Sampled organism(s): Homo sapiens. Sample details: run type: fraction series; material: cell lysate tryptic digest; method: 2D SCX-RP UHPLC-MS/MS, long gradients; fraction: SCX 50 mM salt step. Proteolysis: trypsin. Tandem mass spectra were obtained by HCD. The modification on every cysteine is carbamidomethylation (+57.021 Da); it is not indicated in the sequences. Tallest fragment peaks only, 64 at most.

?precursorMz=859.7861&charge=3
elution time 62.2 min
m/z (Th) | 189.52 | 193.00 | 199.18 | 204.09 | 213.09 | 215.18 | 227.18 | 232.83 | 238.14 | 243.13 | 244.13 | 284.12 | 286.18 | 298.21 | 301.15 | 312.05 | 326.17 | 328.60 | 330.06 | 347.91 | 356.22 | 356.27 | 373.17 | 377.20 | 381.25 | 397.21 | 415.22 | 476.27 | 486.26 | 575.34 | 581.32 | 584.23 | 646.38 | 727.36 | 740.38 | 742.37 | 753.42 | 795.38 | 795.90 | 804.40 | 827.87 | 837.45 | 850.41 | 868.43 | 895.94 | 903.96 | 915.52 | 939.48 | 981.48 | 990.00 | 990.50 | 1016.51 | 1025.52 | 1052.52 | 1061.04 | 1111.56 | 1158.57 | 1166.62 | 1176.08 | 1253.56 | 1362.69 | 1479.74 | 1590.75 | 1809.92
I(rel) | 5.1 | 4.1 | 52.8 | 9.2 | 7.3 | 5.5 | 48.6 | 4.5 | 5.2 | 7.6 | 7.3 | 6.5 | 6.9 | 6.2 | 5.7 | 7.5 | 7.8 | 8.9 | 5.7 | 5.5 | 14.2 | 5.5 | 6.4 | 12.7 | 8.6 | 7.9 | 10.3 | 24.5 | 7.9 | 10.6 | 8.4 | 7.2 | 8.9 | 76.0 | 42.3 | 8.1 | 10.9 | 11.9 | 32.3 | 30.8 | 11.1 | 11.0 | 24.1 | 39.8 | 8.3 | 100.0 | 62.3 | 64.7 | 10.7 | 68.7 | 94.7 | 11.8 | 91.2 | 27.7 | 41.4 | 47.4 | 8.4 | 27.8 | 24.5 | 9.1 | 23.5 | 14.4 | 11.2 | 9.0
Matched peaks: 903.96 = y18(2+), 990.50 = y20(2+) 13C, 1025.52 = y21(2+), 990.00 = y20(2+), 939.48 = y19(2+), 915.52 = y9, 199.18 = a2, 227.18 = b2, 1111.56 = y23(2+), 740.38 = y15(2+), 1061.04 = y22(2+), 868.43 = y17(2+), 795.90 = y16-NH3(2+), 804.40 = y16(2+), 1166.62 = y11, 1052.52 = y22-NH3(2+), 1176.08 = y24(2+), 476.27 = y4, 1479.74 = y15, 356.22 = b3, 377.20 = y3, 1016.51 = y21-H2O(2+), 753.42 = b8-H2O, 981.48 = y20-NH3(2+), 575.34 = y5, 415.22 = internal LQ(deam)TA, 646.38 = y6, 581.32 = b6-H2O, 243.13 = internal LQ(deam), 244.13 = internal TAA, 373.17 = internal Q(deam)TAA
Putative IDs: {"LLQ(deam)TAATAAQQGGQANHPTAAVVTEK": "confident"}
Modifications: deamidation on Q3; Theoretical neutral mass: 2576.3194 Da; Explained intensity: 75%; Protein match: Signal transducer and activator of transcription 3 (STAT3, P40763); Protein's organism: Homo sapiens; Measured neutral mass: 2576.336 Da; Residues the ladder does not order: G12-A15, N16-H17, P18-A20, T24-K26